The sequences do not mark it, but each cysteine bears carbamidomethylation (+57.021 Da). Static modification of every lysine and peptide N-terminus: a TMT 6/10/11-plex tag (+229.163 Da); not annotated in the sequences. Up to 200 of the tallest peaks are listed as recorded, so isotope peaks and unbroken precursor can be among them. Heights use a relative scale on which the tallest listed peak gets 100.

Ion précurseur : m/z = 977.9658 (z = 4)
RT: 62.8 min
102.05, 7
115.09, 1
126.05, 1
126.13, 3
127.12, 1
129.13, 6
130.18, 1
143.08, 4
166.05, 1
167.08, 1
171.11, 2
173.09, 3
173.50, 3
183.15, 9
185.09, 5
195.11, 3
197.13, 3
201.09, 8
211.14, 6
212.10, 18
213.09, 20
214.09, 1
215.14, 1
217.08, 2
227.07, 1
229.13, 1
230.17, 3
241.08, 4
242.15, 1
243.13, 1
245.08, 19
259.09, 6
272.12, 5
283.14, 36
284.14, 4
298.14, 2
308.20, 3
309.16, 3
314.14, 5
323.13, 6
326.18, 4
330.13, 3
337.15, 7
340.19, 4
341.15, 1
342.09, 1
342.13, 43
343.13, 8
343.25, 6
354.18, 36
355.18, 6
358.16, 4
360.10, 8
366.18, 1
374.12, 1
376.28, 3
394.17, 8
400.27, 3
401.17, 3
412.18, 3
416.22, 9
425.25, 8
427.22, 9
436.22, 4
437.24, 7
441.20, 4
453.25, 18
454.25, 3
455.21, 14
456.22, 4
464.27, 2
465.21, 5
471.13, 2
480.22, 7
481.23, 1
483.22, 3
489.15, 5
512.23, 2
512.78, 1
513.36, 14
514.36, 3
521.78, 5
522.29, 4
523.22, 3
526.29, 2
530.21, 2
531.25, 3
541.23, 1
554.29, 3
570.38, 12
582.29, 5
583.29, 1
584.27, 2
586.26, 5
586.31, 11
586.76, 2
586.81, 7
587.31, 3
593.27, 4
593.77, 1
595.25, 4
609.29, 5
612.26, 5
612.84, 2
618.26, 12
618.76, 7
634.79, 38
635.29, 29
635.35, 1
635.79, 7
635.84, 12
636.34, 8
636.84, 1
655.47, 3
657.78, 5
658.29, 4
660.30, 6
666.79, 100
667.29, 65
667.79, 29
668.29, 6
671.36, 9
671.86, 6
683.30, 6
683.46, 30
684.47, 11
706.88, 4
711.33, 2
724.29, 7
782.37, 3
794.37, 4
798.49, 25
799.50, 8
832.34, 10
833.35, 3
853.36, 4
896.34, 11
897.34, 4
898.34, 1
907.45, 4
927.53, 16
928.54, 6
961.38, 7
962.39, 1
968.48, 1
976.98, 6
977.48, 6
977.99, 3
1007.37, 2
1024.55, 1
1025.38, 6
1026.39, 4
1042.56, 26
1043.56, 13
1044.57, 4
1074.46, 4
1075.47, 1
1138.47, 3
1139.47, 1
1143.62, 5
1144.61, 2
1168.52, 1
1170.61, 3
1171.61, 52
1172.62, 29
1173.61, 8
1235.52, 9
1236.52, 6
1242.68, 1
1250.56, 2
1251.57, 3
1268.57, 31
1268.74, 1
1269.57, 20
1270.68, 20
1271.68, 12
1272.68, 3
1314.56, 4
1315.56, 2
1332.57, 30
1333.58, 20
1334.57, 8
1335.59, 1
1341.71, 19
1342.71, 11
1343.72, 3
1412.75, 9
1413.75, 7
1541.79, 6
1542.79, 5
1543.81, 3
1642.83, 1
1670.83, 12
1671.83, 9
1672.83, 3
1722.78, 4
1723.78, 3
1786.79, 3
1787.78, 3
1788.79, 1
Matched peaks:
| m/z | ion |
|---|---|
| 166.05 | y1 +M(+15.99) |
| 480.22 | y4 +ASR |
| 595.25 | y5 +D |
| 724.29 | y6 +E |
| 896.34 | y8 +GD |
| 1025.38 | y9 +E |
| 1138.47 | y10 +L |
| 1235.52 | y11 +P |
| 618.26 | y11(2+) |
| 1332.57 | y12 +P |
| 666.79 | y12(2+) |
| 1786.79 | y16 |
| 343.25 | b1 +L |
| 400.27 | b2 +G |
| 513.36 | b3 +L |
| 570.38 | b4 +G |
| 683.46 | b5 +I |
| 798.49 | b6 +D |
| 927.53 | b7 +E |
| 1042.56 | b8 +D |
| 1171.61 | b9 +E |
| 1270.68 | b10 +V |
| 1341.71 | b11 +A |
| 1412.75 | b12 +A |
| 1541.79 | b13 +E |
| 1670.83 | b14 +E |
| 416.22 | y4-CH4SO |
| 531.25 | y5-CH4SO |
| 660.30 | y6-CH4SO |
| 832.34 | y8-CH4SO |
| 961.38 | y9-CH4SO |
| 1007.37 | y9-H2O |
| 1074.46 | y10-CH4SO |
| 1268.57 | y12-CH4SO |
| 1314.56 | y12-H2O |
| 634.79 | y12-CH4SO(2+) |
| 657.78 | y12-H2O(2+) |
| 1722.78 | y16-CH4SO |
| 1024.55 | b8-H2O |
| 655.47 | a5 |
| 1242.68 | a10 |
| 1642.83 | a14 |
| 115.09 | internal-AA-CO |
| 143.08 | internal-AA |
| 171.11 | internal-GL |
| 173.09 | internal-AE-CO |
| 183.15 | internal-IP-CO |
| 185.09 | internal-PD-CO |
| 195.11 | internal-PP |
| 197.13 | internal-VP |
| 201.09 | internal-AE |
| 211.14 | internal-IP |
| 212.10 | internal-PN |
| 213.09 | internal-PD |
| 215.14 | internal-EI-CO |
| 217.08 | internal-DE-CO |
| 227.07 | internal-DE-H2O |
| 241.08 | internal-EE-H2O |
| 242.15 | internal-VAA |
| 243.13 | internal-EI |
| 245.08 | internal-DE |
| 259.09 | internal-EE |
| 272.12 | internal-AAE |
| 283.14 | internal-PNA |
| 308.20 | internal-IPP |
| 323.13 | internal-EPN-H2O |
| 330.13 | internal-AEE |
| 340.19 | internal-EIP |
| 341.15 | internal-EPN |
| 342.09 | internal-DED-H2O |
| 342.13 | internal-PDE |
| 354.18 | internal-PNAA |
| 358.16 | internal-IDE |
| 360.10 | internal-DED |
| 374.12 | internal-EDE |
| 401.17 | internal-AAEE |
| 412.18 | internal-EPNA |
| 437.24 | internal-EIPP |
| 441.20 | internal-VPDE |
| 453.25 | internal-PNAAV |
| 455.21 | internal-PDEI |
| 489.15 | internal-DEDE |
| 512.23 | internal-PLEGD |
| 609.29 | internal-PPLEGD |
| 102.05 | imm E |
| 230.17 | cleaved tag |
| 126.13 | tag reporter |
| 127.12 | tag reporter |
| 129.13 | tag reporter |
| 214.09 | internal-PD 13C |
| 284.14 | internal-PNA 13C |
| 343.13 | internal-PDE 13C |
| 355.18 | internal-PNAA 13C |
| 454.25 | internal-PNAAV 13C |
| 456.22 | internal-PDEI 13C |
| 481.23 | y4 13C |
| 514.36 | b3 13C |
| 618.76 | y11(2+) 13C |
| 635.29 | y12-CH4SO(2+) 13C |
| 658.29 | y12-H2O(2+) 13C |
| 667.29 | y12(2+) 13C |
| 667.79 | y12(2+) 13C2 |
| 668.29 | y12(2+) 13C3 |
| 684.47 | b5 13C |
| 799.50 | b6 13C |
| 833.35 | y8-CH4SO 13C |
| 897.34 | y8 13C |
| 898.34 | y8 13C2 |
| 928.54 | b7 13C |
| 962.39 | y9-CH4SO 13C |
| 1026.39 | y9 13C |
| 1043.56 | b8 13C |
| 1044.57 | b8 13C2 |
| 1075.47 | y10-CH4SO 13C |
| 1139.47 | y10 13C |
| 1172.62 | b9 13C |
| 1173.61 | b9 13C2 |
| 1236.52 | y11 13C |
| 1269.57 | y12-CH4SO 13C |
| 1271.68 | b10 13C |
| 1272.68 | b10 13C2 |
| 1315.56 | y12-H2O 13C |
| 1333.58 | y12 13C |
| 1334.57 | y12 13C2 |
| 1342.71 | b11 13C |
| 1343.72 | b11 13C2 |
| 1413.75 | b12 13C |
| 1542.79 | b13 13C |
| 1671.83 | b14 13C |
| 1672.83 | b14 13C2 |
| 1723.78 | y16-CH4SO 13C |
| 1787.78 | y16 13C |
| 1788.79 | y16 13C2 |
Leading candidate: LGLGIDEDEVAAEEPNAAVPDEIPPLEGDEDASRM(+15.99), confident
Chemical formula: C162[13C]4H263N40[15N]O65S
Calculated mass: 3907.8360 Da
Mass error: -0.5 ppm
Protein: Heat shock protein HSP 90-beta (HSP90AB1, P08238)
Location: 686-720
Organism: Homo sapiens
Measured neutral mass: 3907.834 Da
Residues whose order the peaks leave open: P15-V19, P20-I23, G28-D29, A32-R34

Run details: The sample analysed here came from Homo sapiens. Conditions of this sample: material: pituitary tumour tissue; clinical group: non-functioning pituitary tumour; extract: TiO2 phosphopeptide enrichment; tmt channels: non-invasive/non-recurrent (126), invasive (127, 129), recurrent (130); fraction: bRPLC fraction 10. Proteins were digested with trypsin. Spectra from LTQ Orbitrap, fragmentation method HCD.